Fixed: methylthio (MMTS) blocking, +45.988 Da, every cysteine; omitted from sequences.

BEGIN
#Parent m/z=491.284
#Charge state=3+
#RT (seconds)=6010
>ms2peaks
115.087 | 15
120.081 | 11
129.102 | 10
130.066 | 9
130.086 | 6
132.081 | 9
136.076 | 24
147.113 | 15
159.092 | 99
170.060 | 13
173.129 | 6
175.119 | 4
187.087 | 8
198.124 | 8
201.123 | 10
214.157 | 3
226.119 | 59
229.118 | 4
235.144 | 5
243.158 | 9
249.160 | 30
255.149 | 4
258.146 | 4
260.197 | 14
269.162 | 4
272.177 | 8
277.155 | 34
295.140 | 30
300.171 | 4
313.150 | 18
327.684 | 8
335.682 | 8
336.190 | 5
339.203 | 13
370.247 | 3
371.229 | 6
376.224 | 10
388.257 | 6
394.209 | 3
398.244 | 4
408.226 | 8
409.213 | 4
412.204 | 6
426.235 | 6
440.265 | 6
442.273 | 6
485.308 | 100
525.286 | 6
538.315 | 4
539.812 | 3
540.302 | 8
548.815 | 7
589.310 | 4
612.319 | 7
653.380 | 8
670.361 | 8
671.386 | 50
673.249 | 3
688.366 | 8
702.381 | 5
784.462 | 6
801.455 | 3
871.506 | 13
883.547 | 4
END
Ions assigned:
y1-H2O	129.102
y1-NH3	130.086
imm(Y)	136.076
y1	147.113
imm(W)	159.092
internal SL-CO	173.129
internal PQ-CO	198.124
internal SL	201.123
internal PQ	226.119
y4^2+	243.158
a2	249.160
y2	260.197
internal LW-CO	272.177
b2	277.155
internal PQS-H2O	295.140
internal LW	300.171
internal PQS	313.150
y5-NH3^2+	327.684
internal PQI	339.203
y3-H2O	370.247
y3-NH3	371.229
b3	376.224
y3	388.257
internal PQSL	426.235
y4	485.308
internal LWPQ	525.286
y9-H2O^2+	539.812
y9-NH3^2+	540.302
y9^2+	548.815
internal PQSLW	612.319
b6-H2O	670.361
y5	671.386
b6	688.366
b7	801.455
y7	871.506
Suggested sequence: LYVPQSLWPQIK
Confidence: almost certain, 99%
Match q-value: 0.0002
Observed mass: 1470.830 Da

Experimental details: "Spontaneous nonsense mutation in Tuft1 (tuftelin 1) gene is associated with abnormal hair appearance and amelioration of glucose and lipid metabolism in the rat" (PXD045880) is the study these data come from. The biological material was derived from Rattus norvegicus. Sample details: strain: BXH6 recombinant inbred; material: liver; genotype: Tuft1 nonsense mutant. Digestion: trypsin. Spectra from Orbitrap Exploris 480, fragmentation method HCD.